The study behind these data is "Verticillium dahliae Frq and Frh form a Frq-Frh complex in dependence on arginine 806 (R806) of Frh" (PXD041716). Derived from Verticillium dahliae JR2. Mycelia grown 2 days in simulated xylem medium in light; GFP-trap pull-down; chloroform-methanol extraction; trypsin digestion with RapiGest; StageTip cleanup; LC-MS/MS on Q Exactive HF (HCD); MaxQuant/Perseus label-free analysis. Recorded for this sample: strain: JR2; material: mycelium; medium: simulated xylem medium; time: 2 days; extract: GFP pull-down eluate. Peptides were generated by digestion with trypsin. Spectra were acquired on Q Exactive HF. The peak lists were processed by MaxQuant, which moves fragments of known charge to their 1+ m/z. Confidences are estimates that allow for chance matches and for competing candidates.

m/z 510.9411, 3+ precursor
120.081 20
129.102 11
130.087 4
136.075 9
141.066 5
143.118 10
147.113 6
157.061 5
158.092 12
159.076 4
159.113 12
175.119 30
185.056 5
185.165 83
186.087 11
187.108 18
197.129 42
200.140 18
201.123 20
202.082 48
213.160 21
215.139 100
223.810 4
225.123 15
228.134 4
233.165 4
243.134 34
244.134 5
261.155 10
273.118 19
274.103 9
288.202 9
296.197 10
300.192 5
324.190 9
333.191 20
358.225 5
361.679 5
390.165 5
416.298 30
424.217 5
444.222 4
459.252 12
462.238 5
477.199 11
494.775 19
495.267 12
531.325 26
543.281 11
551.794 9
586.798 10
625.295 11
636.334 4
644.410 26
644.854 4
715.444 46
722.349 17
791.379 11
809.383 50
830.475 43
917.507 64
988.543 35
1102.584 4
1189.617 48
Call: ELVSNASDALDKIR
Conf.: very strong, 99%
Mods: none
Elemental formula: C64H111N19O24
Theoretical neutral mass: 1529.8049 Da
Bond coverage: 12 of 13
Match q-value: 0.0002
Assignments: 141.07 = AS-H2O internal | 158.09 = y1-NH3+ | 159.08 = AS internal | 159.11 = VS-CO internal | 175.12 = y1+ | 185.17 = LV-CO internal | 186.09 = NA internal | 187.11 = VS internal | 200.14 = y3-NH3++ | 202.08 = SN internal | 213.16 = LV internal | 215.14 = a2+ | 225.12 = b2-H2O+ | 243.13 = b2+ | 273.12 = SNA internal | 274.10 = ASD internal | 288.20 = y2+ | 300.19 = LVS internal | 324.19 = b3-H2O+ | 358.23 = y6++ | 416.30 = y3+ | 459.25 = y8++ | 494.78 = y9++ | 531.33 = y4+ | 543.28 = b5+ | 551.79 = y10++ | 586.80 = y11-NH3++ | 636.33 = y12-NH3++ | 644.41 = y5+ | 715.44 = y6+ | 830.48 = y7+ | 917.51 = y8+ | 988.54 = y9+ | 1102.58 = y10+ | 1189.62 = y11+